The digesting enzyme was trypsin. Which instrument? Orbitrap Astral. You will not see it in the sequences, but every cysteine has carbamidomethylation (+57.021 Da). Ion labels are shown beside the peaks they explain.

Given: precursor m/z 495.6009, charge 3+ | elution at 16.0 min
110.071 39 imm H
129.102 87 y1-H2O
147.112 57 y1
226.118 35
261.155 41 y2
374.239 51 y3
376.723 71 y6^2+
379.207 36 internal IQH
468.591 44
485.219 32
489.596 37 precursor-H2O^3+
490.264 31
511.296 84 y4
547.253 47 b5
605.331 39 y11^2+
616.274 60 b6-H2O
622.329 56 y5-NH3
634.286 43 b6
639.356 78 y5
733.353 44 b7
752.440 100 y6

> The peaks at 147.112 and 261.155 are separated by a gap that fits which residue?
gap=114.043; residue=asparagine (N); residue mass=114.043

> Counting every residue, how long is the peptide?
13 amino acid residues.

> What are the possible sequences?
M[Oxidation]KGDVSVIQHLNK (confident)